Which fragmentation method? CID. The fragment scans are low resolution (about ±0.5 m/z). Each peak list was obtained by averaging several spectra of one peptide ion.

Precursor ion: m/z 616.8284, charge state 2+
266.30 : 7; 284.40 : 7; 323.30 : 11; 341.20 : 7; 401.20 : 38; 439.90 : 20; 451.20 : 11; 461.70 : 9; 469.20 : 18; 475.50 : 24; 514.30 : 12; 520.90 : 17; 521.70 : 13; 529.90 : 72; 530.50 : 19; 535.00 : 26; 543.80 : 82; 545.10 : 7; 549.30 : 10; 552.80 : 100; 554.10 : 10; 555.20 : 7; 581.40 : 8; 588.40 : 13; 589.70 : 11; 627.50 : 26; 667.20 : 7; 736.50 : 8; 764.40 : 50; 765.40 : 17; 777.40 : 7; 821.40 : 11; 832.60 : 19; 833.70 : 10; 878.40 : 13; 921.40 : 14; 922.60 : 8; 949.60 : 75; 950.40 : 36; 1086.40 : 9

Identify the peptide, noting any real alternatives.
REDLLHGGAHK [very high, 99%]

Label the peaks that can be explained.
266.30: y(2)-H2O, 284.40: y(2), 401.20: b(3), 439.90: b(8)++, 469.20: y(5), 475.50: b(9)++, 514.30: b(4), 529.90: y(10)-H2O++, 543.80: b(10)++, 627.50: b(5), 764.40: b(6), 765.40: b(6) isotope, 821.40: b(7), 832.60: y(8), 833.70: y(8) isotope, 878.40: b(8), 949.60: b(9), 950.40: b(9) isotope, 1086.40: b(10)

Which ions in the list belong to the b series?
b3, b4, b5, b6, b7, b8, b9 and b10.

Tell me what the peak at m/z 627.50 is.
m/z 627.50 is labelled b(5), which refers to the first 5 residues (REDLL), charge 1+.

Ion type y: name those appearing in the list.
y2, y5 and y8.